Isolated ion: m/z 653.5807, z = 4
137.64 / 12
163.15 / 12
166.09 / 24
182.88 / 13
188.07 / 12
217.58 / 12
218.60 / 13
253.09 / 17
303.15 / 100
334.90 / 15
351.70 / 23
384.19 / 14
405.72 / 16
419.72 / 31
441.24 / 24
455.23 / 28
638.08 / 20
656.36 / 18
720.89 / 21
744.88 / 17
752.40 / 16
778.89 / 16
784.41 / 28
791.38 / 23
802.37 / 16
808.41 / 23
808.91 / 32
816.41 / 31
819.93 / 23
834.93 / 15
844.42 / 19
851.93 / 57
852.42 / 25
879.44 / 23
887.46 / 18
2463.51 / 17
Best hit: LKHDLC[Carbamidomethyl]AAAQENTRVIVEM[Oxidation]IHF (prob. 0.90)
Modifications: carbamidomethylation on C6 and oxidation on M19
Error: -4.2 ppm
Explained intensity: 50%
Backbone bonds with an ion: 8 of 21
Observed mass: 2610.294 Da
Order not shown by the fragments: L1-C6, E11-I16, V17-I20
Interpreted peaks: 166.09 is y1+, 253.09 is internal HD, 303.15 is y2+, 384.19 is b6++, 419.72 is b7++, 455.23 is b8++, 752.40 is y12++, 784.41 is y13-CH4SO++, 791.38 is y6+, 816.41 is y13++, 819.93 is y14-CH4SO++, 851.93 is y14++, 887.46 is y15++

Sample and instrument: The protein sample was treated with chymotrypsin for digestion. Fragmentation: HCD; instrument: Q Exactive.